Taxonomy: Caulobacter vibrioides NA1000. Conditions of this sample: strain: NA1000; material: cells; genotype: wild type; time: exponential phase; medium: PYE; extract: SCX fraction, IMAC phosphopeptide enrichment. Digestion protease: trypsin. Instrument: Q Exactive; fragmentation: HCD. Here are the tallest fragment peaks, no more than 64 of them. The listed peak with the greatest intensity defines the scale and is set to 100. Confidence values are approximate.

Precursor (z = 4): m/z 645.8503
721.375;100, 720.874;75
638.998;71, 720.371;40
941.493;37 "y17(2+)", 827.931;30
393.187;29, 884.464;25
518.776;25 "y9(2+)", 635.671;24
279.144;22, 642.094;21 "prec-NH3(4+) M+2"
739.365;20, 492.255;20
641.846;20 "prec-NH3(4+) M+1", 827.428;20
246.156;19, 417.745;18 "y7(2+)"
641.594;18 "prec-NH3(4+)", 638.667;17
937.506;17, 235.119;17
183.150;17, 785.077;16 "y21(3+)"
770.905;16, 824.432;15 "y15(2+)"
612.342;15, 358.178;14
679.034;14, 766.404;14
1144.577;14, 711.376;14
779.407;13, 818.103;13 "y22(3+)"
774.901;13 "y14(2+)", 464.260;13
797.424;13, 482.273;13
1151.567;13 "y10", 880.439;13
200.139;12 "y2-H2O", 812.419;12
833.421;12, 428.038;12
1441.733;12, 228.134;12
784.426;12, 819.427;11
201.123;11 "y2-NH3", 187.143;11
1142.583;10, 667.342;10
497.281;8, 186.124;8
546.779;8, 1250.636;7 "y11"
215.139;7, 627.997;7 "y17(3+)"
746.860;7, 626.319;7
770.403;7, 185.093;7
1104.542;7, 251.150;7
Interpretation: KVETLQPHVQAVVDSDFERALAK (prob. 90%)
Chemical formula: C114H186N32O36 | Source protein: Amidase family protein (CCNA_01384, A0A0H3C7T1) | Order taken from the database: E3-Q6, P7-H8, Q10-V12, S15-D16, F17-K23